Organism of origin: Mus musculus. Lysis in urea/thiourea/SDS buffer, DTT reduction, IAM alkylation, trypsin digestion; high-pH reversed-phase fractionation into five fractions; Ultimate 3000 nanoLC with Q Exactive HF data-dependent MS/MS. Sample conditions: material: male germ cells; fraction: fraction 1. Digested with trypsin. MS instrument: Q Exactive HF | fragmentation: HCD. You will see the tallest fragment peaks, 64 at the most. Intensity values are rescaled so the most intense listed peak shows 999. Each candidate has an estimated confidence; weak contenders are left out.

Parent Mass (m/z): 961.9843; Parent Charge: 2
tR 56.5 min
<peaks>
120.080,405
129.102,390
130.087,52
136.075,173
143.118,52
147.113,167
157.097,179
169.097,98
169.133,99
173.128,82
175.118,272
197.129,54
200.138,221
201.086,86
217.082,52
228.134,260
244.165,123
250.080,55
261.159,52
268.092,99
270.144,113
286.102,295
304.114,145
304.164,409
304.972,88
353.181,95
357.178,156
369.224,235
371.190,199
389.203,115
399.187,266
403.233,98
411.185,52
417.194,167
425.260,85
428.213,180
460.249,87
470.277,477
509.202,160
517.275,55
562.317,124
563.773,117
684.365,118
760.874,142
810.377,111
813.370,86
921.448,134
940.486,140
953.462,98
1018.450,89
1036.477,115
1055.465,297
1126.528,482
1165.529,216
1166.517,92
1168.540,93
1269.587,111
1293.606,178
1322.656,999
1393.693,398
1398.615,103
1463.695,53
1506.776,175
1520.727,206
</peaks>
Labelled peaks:
- 175.118: y1
- 369.224: y3
- 470.277: y4
- 684.365: y6
- 1126.528: y10
- 563.773: y10²⁺
- 1322.656: y12
- 1393.693: y13
- 1506.776: y14
- 217.082: b2
- 304.114: b3
- 417.194: b4
- 286.102: b3-H2O
- 399.187: b4-H2O
- 389.203: a4
- 953.462: p-NH3²⁺
- 411.185: int(DTPP)
Matches:
1) ESSIIAPVPTEDVDTPPR, probability 0.99
Chemical formula: C83H135N21O31 | Order taken from the database: E1-S2, P7-V8, P9-D12, V13-D14
Probably co-isolated: NLEAVETLGSTSTIC[Carbamidomethyl]SDK (2+), giving y1 147.113, b2 228.134, b3 357.178, b4 428.213, y4 509.202, y10 1055.465